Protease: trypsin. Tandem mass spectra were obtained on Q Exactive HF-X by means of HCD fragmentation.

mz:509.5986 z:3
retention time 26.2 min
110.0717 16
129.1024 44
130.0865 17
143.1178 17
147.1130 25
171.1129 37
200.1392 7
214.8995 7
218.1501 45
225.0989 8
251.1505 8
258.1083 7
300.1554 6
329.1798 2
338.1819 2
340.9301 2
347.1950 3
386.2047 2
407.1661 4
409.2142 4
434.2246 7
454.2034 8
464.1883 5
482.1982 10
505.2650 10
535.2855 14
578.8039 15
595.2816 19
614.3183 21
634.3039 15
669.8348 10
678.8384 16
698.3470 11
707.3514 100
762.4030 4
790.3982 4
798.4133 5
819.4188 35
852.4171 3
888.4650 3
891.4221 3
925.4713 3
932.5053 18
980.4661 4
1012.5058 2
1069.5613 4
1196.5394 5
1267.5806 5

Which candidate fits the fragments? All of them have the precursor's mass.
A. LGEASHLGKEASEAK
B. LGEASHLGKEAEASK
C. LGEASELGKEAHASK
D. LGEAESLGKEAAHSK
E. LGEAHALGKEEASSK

Which one? A, LGEASHLGKEASEAK. Ion types: b and y; matched: 18 for A, 16 for B, 9 for C, 7 for D and 7 for E.

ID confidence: 99%
Fragment matches: [(110.0717, "immonium H"), (129.1024, "y1-H2O"), (130.0865, "y1-NH3"), (143.1178, "a2"), (147.1130, "y1"), (171.1129, "b2"), (200.1392, "y2-H2O"), (218.1501, "y2"), (225.0989, "internal SH"), (251.1505, "internal HL"), (258.1083, "internal GEA"), (300.1554, "b3"), (329.1798, "y3-H2O"), (338.1819, "internal SHL"), (347.1950, "y3"), (386.2047, "internal GKEA"), (434.2246, "y4"), (505.2650, "y5"), (535.2855, "y10^2+"), (578.8039, "y11^2+"), (595.2816, "b6"), (614.3183, "y12^2+"), (634.3039, "y6"), (669.8348, "y13-H2O^2+"), (678.8384, "y13^2+"), (698.3470, "y14-H2O^2+"), (707.3514, "y14^2+"), (762.4030, "y7"), (819.4188, "y8"), (932.5053, "y9"), (1069.5613, "y10")]